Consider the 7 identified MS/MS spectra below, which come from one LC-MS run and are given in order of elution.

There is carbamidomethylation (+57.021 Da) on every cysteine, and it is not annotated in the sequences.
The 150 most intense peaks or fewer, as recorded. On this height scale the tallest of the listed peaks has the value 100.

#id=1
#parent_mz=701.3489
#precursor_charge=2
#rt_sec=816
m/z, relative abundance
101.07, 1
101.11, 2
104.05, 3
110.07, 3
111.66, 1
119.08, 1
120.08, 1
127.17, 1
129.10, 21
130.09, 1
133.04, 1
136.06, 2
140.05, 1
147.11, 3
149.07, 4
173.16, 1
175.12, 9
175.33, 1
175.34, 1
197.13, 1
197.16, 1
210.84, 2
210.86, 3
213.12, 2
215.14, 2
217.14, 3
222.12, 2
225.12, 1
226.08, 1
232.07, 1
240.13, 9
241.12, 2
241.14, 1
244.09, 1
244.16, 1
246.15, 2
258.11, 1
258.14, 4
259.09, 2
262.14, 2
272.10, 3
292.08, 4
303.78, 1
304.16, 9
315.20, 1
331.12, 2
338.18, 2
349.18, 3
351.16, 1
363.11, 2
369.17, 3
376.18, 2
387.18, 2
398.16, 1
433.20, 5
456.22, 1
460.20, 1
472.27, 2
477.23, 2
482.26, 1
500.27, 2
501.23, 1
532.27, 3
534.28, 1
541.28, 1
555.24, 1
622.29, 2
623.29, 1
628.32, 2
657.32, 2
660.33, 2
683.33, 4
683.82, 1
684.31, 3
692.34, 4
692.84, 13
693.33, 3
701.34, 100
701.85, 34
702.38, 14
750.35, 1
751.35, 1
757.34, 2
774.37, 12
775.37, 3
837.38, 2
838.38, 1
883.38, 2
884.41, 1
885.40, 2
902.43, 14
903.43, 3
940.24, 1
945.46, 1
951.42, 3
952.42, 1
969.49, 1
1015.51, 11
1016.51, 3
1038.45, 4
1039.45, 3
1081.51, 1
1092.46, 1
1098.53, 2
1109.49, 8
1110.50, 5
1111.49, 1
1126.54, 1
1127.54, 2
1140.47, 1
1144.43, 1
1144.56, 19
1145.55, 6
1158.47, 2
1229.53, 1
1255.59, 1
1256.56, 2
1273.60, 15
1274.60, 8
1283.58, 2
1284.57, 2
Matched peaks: y1 +R at 175.12; y2 +E at 304.16; y3 +E at 433.20; y4 +V at 532.27; y5 +Q at 660.33; y6 +N at 774.37; y7 +Q at 902.43; y8 +L at 1015.51; y9 +E at 1144.56; y10 +E at 1273.60; b2 +KE at 258.14; b3 +E at 387.18; b4 +L at 500.27; b5 +Q at 628.32; b8 +NQV at 969.49; b9 +E at 1098.53; y6-NH3 at 757.34; y7-H2O at 884.41; y7-NH3 at 885.40; y9-H2O at 1126.54; y9-NH3 at 1127.54; y10-H2O at 1255.59; y10-NH3 at 1256.56; b2-H2O at 240.13; b2-NH3 at 241.12; b3-H2O at 369.17; b4-H2O at 482.26; b9-NH3 at 1081.51; a1 at 101.11; a4 at 472.27; p-H2O²⁺ at 692.34; p-NH3²⁺ at 692.84; p²⁺ at 701.34; int(EE) at 259.09; imm Q at 101.07; b2-H2O 13C at 241.14; p-NH3²⁺ 13C at 693.33; p²⁺ 13C at 701.85; y7 13C at 903.43; y8 13C at 1016.51; y9 13C at 1145.55; y10 13C at 1274.60
Sequence: KEELQNQVEER, near certain
Precursor error: -4.5 ppm | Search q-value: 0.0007

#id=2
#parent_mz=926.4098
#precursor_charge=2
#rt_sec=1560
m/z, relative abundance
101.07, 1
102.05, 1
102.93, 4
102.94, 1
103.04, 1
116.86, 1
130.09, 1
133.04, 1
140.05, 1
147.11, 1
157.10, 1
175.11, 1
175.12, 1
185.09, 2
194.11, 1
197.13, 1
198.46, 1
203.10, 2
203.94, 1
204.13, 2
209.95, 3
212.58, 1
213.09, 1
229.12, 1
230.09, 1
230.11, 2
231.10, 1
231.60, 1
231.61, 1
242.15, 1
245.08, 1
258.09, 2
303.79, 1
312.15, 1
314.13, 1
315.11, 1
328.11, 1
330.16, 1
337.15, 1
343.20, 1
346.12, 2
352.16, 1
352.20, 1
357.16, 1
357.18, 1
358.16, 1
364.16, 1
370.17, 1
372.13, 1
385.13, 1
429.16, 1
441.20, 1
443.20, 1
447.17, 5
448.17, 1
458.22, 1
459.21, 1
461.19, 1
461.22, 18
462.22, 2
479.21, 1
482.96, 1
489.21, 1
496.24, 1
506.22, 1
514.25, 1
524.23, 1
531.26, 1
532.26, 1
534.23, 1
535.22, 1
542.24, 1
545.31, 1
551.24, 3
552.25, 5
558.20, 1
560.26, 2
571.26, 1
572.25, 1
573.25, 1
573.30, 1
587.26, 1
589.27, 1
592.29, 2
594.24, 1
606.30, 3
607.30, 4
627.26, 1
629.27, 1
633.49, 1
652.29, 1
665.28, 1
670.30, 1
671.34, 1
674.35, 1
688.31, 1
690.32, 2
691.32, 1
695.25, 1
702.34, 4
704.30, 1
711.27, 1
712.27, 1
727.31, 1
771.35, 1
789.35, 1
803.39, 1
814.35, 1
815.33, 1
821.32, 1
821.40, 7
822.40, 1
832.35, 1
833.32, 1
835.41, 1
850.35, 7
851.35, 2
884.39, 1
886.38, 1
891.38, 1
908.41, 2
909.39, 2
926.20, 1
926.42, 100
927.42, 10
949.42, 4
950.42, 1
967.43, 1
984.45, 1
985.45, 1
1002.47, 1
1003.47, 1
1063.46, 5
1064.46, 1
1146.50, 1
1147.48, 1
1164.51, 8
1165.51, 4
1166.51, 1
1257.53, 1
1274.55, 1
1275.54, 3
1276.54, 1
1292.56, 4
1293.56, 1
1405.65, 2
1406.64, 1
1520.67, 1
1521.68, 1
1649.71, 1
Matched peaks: y1 +K at 147.11; y2 +G at 204.13; y3 +C at 364.16; y4 +P at 461.22; y5 +Q at 589.27; y6 +T at 690.32; y7 +C at 850.35; y8 +V at 949.42; y9 +N at 1063.46; y10 +T at 1164.51; y11 +Q at 1292.56; y12 +L at 1405.65; y13 +D at 1520.67; y14 +E at 1649.71; b2 +TT at 203.10; b4 +ED at 447.17; b5 +L at 560.26; b6 +Q at 688.31; b7 +T at 789.35; b9 +NV at 1002.47; y1-NH3 at 130.09; y4-H2O at 443.20; y5-NH3 at 572.25; y7-NH3 at 833.32; y10-H2O at 1146.50; y10-NH3 at 1147.48; y11-H2O at 1274.55; y11-NH3 at 1275.54; b2-H2O at 185.09; b3-H2O at 314.13; b4-H2O at 429.16; b5-H2O at 542.24; b6-H2O at 670.30; b7-H2O at 771.35; b8-NH3 at 886.38; b9-H2O at 984.45; a2 at 175.11; a5 at 532.26; int(TE-H2O) at 213.09; int(DL) at 229.12; int(PC-CO) at 230.09; int(QT) at 230.11; int(TE) at 231.10; int(LQ) at 242.15; int(ED) at 245.08; int(PC) at 258.09; int(PCG) at 315.11; int(TED-H2O) at 328.11; int(LQT) at 343.20; int(TED) at 346.12; int(DLQ) at 357.18; int(EDL) at 358.16; int(DLQT) at 458.22; int(TEDL) at 459.21; int(VCTQ) at 489.21; imm Q at 101.07; imm E at 102.05; imm C(cam) at 133.04; b4 13C at 448.17; y4 13C at 462.22; y5-NH3 13C at 573.25; y6 13C at 691.32; y7 13C at 851.35; y8 13C at 950.42; b9-H2O 13C at 985.45; b9 13C at 1003.47; y9 13C at 1064.46; y10 13C at 1165.51; y10 13C2 at 1166.51; y11-NH3 13C at 1276.54; y11 13C at 1293.56; y12 13C at 1406.64; y13 13C at 1521.68
Sequence: TTEDLQTNVCTQPCGK, near certain
Precursor error: -4.8 ppm | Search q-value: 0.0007

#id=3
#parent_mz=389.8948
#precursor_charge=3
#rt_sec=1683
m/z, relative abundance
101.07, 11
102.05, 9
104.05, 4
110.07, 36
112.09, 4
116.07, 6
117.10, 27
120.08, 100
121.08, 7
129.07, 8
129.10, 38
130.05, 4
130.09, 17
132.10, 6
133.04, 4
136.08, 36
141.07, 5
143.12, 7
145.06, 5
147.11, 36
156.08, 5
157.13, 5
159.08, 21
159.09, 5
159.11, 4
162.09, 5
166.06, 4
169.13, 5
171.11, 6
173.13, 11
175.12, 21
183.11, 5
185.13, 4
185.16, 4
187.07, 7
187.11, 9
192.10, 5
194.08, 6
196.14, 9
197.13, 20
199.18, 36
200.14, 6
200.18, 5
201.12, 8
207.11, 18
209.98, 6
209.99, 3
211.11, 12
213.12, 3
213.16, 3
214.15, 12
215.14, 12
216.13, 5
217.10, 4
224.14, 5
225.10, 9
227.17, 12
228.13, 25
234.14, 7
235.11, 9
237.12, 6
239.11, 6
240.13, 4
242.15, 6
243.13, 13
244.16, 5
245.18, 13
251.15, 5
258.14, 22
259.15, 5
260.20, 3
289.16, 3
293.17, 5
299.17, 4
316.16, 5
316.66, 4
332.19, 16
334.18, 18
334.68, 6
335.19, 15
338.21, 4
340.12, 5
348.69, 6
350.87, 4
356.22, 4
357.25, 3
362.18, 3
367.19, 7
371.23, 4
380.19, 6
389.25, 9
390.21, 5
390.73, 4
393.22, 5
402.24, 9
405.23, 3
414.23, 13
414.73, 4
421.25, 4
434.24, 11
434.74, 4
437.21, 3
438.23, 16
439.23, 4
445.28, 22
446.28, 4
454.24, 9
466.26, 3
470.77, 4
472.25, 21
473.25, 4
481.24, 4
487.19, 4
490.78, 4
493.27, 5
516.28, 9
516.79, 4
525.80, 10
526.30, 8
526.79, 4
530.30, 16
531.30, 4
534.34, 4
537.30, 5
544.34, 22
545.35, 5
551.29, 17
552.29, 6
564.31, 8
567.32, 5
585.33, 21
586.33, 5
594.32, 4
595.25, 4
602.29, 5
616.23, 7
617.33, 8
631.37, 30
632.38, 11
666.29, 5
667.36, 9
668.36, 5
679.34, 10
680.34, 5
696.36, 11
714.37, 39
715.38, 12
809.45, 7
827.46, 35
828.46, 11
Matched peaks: y1 +K at 147.11; y2 +S at 234.14; y4 +HT at 472.25; y5 +I at 585.33; y5²⁺ at 293.17; y6 +E at 714.37; y7 +L at 827.46; y7²⁺ at 414.23; y8²⁺ +I at 470.77; b2 +VQ at 228.13; y1-H2O at 129.10; y1-NH3 at 130.09; y2-H2O at 216.13; y3-H2O²⁺ at 159.09; y4-H2O at 454.24; y5-H2O at 567.32; y6-H2O at 696.36; y6-H2O²⁺ at 348.69; y7-H2O at 809.45; y7-H2O²⁺ at 405.23; y9-H2O²⁺ at 525.80; b2-NH3 at 211.11; a2 at 200.14; int(ILE-H2O) at 338.21; int(ILE) at 356.22; int(EIH-H2O) at 362.18; int(EIH) at 380.19; int(EIHT) at 481.24; int(LEIH) at 493.27; imm Q at 101.07; imm E at 102.05; imm H at 110.07; y7²⁺ 13C at 414.73; y4 13C at 473.25; y9-H2O²⁺ 13C at 526.30; y9-H2O²⁺ 13C2 at 526.79; y5 13C at 586.33; y6 13C at 715.38; y7 13C at 828.46
Sequence: VQILEIHTSK, near certain
Precursor error: -2.9 ppm | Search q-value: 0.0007

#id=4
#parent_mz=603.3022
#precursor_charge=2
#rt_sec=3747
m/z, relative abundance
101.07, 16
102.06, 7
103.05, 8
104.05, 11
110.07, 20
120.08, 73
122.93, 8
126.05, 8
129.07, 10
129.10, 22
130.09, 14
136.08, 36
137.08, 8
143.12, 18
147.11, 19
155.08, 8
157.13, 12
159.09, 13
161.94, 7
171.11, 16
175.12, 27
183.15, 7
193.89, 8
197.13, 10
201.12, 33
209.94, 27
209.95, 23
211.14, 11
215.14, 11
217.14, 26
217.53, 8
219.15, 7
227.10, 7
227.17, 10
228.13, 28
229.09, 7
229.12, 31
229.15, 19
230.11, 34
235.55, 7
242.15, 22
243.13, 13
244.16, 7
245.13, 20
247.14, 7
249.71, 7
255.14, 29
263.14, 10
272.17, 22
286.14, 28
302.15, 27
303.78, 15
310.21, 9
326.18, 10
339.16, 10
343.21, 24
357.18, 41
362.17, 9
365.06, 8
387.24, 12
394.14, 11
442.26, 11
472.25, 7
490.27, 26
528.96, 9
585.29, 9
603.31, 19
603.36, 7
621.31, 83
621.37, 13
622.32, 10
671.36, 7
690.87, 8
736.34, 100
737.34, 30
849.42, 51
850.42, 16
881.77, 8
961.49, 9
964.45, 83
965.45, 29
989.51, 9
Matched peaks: y1 +R at 175.12; y2 +P at 272.17; y3 +A at 343.21; y4 +F at 490.27; y5 +M at 621.31; y6 +D at 736.34; y7 +I at 849.42; y8 +D at 964.45; b2 +AG at 129.07; b3 +L at 242.15; b4 +D at 357.18; b6 +ID at 585.29; y2-NH3 at 255.14; y3-NH3 at 326.18; b4-H2O at 339.16; a2 at 101.07; int(GL-CO) at 143.12; int(GL) at 171.11; int(LD-CO) at 201.12; int(LD) at 229.12; int(GLD) at 286.14; int(DMF) at 394.14; imm M at 104.05; imm F at 120.08; y5 13C at 622.32; y6 13C at 737.34; y7 13C at 850.42; y8 13C at 965.45
Sequence: AGLDIDMFAPR, near certain
Precursor error: -1.0 ppm | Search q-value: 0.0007

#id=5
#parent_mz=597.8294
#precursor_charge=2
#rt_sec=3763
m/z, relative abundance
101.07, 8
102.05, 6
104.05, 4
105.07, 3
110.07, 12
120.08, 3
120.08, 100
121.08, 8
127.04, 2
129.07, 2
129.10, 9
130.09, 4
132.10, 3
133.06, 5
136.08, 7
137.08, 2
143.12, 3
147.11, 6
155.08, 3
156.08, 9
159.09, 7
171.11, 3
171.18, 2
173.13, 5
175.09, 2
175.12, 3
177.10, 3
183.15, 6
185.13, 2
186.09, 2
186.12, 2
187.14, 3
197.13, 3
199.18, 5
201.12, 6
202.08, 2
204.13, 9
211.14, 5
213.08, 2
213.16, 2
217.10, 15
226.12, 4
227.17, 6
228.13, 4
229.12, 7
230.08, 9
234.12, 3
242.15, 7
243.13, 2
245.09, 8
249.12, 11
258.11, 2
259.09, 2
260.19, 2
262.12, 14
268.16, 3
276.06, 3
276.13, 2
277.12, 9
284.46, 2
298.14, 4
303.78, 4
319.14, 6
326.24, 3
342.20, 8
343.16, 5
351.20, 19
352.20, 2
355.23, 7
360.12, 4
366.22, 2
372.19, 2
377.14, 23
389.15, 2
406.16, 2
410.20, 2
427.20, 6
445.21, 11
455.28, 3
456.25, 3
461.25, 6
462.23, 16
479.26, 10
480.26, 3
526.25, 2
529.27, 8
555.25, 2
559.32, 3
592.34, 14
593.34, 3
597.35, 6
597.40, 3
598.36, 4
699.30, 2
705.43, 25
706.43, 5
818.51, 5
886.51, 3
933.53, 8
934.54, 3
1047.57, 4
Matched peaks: y1 +K at 147.11; y2 +G at 204.13; y3 +F at 351.20; y4 +Q at 479.26; y5 +L at 592.34; y6 +L at 705.43; y7 +I at 818.51; y8 +D at 933.53; y9 +N at 1047.57; b2 +FN at 262.12; b3 +D at 377.14; y1-H2O at 129.10; y1-NH3 at 130.09; y2-H2O at 186.12; y4-H2O at 461.25; y4-NH3 at 462.23; b2-NH3 at 245.09; b3-NH3 at 360.12; a2 at 234.12; int(IL-CO) at 199.18; int(DI-CO) at 201.12; int(ND-CO) at 202.08; int(IL) at 227.17; int(DI) at 229.12; int(ND) at 230.08; int(LQ) at 242.15; int(QF) at 276.13; int(DIL) at 342.20; int(NDI) at 343.16; int(LLQ) at 355.23; int(DILL) at 455.28; int(NDIL) at 456.25; imm Q at 101.07; imm F at 120.08; imm F 13C at 121.08; y4 13C at 480.26; y5 13C at 593.34; y6 13C at 706.43; y8 13C at 934.54
Sequence: FNDILLQFGK, near certain
Precursor error: -0.2 ppm | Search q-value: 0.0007

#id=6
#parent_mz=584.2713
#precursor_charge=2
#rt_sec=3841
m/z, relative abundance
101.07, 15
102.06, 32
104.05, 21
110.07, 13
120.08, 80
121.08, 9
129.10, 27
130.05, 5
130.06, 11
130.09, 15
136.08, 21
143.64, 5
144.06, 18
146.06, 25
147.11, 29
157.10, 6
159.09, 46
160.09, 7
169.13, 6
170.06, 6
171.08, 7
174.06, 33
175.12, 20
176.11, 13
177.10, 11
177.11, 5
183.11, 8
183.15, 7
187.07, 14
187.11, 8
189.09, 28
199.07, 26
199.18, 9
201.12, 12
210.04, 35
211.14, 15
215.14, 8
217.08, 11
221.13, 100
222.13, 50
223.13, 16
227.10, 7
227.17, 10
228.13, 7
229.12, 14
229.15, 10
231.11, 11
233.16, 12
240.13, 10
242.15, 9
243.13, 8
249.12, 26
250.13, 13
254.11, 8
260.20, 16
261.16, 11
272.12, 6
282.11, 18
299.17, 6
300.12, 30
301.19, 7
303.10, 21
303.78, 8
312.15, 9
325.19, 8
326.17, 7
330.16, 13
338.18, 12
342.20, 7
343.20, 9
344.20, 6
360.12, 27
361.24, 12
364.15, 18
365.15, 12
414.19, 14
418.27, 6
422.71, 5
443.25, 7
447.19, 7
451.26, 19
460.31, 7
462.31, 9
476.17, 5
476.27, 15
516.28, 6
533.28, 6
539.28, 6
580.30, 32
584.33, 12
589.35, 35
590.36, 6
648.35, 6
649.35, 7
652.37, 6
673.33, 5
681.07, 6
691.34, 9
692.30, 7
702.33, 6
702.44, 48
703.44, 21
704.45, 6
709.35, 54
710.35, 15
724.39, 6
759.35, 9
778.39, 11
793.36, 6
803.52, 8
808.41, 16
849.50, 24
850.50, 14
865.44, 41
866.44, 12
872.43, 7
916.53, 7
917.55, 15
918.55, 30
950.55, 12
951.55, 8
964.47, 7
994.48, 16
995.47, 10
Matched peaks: y1 +R at 175.12; y2 +Y at 338.18; y3 +L at 451.26; y4 +E at 580.30; y5 +E at 709.35; y6 +V at 808.41; y7 +G at 865.44; y8 +E at 994.48; b1 +[Acetyl]-M at 174.06; b2 +E at 303.10; b3 +G at 360.12; y5-H2O at 691.34; a1 at 146.06; imm E at 102.06; imm M at 104.05; imm Y at 136.08; y5 13C at 710.35; y7 13C at 866.44; y8 13C at 995.47
Sequence: [Acetyl]-MEGVEELYR, near certain
Precursor error: +0.2 ppm | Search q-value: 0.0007
Probably mixed in: DTTFILDTLK, charge 2, m/z 583.82; its peaks: y1 at 147.11; b2 at 217.08; y2 at 260.20; y3 at 361.24; y4 at 476.27; y5 at 589.35; y6 at 702.44; y7 at 849.50; y8 at 950.55

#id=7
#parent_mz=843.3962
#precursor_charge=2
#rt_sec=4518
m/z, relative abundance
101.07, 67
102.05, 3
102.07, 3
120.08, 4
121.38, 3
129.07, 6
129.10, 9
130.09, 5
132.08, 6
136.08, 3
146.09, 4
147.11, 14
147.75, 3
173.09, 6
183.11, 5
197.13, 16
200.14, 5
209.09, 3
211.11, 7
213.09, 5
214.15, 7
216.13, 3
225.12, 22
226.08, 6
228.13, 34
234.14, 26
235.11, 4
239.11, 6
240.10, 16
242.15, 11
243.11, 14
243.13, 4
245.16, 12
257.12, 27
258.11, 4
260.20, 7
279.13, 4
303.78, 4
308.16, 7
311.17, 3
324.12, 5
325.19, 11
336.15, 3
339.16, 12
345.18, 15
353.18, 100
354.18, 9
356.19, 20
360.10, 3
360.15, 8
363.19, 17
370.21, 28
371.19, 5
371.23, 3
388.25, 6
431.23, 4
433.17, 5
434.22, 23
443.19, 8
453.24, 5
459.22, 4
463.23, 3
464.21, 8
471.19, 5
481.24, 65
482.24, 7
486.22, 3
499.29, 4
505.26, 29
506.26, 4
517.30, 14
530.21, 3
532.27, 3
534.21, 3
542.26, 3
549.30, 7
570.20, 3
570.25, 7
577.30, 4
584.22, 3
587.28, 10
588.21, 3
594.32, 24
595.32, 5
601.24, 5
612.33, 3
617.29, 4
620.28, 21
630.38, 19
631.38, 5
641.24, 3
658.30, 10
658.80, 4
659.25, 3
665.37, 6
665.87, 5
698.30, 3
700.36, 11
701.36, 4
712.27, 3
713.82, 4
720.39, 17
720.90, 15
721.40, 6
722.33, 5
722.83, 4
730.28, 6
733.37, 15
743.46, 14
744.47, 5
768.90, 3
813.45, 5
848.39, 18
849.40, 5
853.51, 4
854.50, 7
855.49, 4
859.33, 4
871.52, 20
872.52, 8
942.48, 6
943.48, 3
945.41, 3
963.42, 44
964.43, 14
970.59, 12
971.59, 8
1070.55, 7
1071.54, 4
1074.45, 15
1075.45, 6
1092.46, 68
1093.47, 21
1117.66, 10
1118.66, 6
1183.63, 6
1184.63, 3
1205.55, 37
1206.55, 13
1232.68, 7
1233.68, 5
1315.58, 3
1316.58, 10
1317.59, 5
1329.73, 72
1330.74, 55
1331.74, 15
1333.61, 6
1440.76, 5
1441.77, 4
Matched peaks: y1 +K at 147.11; y2 +S at 234.14; y3 +E at 363.19; y4 +A at 434.22; y5 +A at 505.26; y6 +D at 620.28; y7 +L at 733.37; y8 +D at 848.39; y9 +D at 963.42; y10 +E at 1092.46; y11 +L at 1205.55; y12 +Q at 1333.61; b2 +[Gln->pyro-Glu]-QL at 225.12; b3 +Q at 353.18; b4 +Q at 481.24; b5 +L at 594.32; y1-H2O at 129.10; y1-NH3 at 130.09; y2-H2O at 216.13; y3-H2O at 345.18; y9-H2O at 945.41; y10-H2O at 1074.45; y12-H2O at 1315.58; y12-NH3 at 1316.58; y12-H2O²⁺ at 658.30; y13-H2O²⁺ at 722.33; b3-NH3 at 336.15; b4-H2O at 463.23; b4-NH3 at 464.21; b5-NH3 at 577.30; a2 at 197.13; a3 at 325.19; a4 at 453.24; int(LQ-CO) at 214.15; int(LQ) at 242.15; int(LE) at 243.13; int(QQ) at 257.12; int(DAA) at 258.11; int(EDD) at 360.10; int(LQQ) at 370.21; int(QLE) at 371.19; int(QLED) at 486.22; imm Q at 101.07; imm E at 102.05; imm Q 13C at 102.07; b3 13C at 354.18; b4 13C at 482.24; y5 13C at 506.26; b5 13C at 595.32; y12-H2O²⁺ 13C at 658.80; y13-H2O²⁺ 13C at 722.83; y8 13C at 849.40; y9 13C at 964.43; y10-H2O 13C at 1075.45; y10 13C at 1093.47; y11 13C at 1206.55; y12-NH3 13C at 1317.59
Sequence: [Gln->pyro-Glu]-QLQQLEDDLDAAESK, near certain
Precursor error: -0.8 ppm | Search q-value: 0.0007

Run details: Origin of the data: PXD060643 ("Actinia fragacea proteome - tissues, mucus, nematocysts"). Sampled organism(s): Actinia fragacea. Sample details: extract: SDT buffer protein extract, trypsin digest. Enzyme used for proteolysis: trypsin. Which instrument and fragmentation? Q Exactive HF and HCD.